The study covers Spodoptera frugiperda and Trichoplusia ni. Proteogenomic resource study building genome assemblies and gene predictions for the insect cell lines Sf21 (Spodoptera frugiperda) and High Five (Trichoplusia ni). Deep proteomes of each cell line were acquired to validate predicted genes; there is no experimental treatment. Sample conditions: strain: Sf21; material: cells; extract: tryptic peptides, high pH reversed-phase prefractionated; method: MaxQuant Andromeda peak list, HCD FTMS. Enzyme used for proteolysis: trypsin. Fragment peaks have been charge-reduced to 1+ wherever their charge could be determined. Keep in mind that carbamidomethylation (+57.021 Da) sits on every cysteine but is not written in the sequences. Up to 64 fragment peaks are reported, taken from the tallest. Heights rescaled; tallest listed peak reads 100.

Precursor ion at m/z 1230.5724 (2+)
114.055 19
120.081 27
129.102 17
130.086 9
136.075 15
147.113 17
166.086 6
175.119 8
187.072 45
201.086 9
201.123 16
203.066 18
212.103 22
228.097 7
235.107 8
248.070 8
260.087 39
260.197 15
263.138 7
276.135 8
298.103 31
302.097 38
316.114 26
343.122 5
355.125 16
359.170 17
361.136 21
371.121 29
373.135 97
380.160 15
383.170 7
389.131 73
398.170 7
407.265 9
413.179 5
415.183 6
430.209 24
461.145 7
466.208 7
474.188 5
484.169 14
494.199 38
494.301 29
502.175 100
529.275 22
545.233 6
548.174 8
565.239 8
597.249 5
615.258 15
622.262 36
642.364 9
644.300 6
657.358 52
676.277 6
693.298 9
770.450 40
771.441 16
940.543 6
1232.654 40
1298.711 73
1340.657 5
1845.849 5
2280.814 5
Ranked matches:
1) [Acetyl]-ASDGEISCANDPNFAVIYSFLK (confidence 99%)
Molecular formula: C109H162N26O37S; Precursor mass error: -0.5 ppm; Share of listed intensity explained: 77%; Cleavages seen: 14 of 21
Annotated peaks: 502.175 = b5, 373.135 = b4, 1298.711 = y11, 389.131 = internal SDGE, 657.358 = y5, 187.072 = internal GE, 770.450 = y6, 260.087 = internal SDG, 302.097 = internal DGE, 298.103 = b3-18, 494.301 = y4, 120.081 = F immonium, 316.114 = b3, 430.209 = internal PNFA, 212.103 = internal PN, 529.275 = internal PNFAV, 114.055 = b1, 203.066 = internal SD, 147.113 = y1, 129.102 = y1-18, 359.170 = internal PNF, 201.123 = internal IS, 355.125 = b4-18, 260.197 = y2, 615.258 = b6, 380.160 = internal YSF-18, 136.075 = Y immonium, 484.169 = b5-18, 642.364 = internal PNFAVI, 201.086 = b2, 130.086 = y1-17, 407.265 = y3, 235.107 = internal SF, 248.070 = internal SC, 461.145 = internal CAND, 398.170 = internal YSF, 940.543 = y8, 415.183 = internal DGEI, 597.249 = b6-18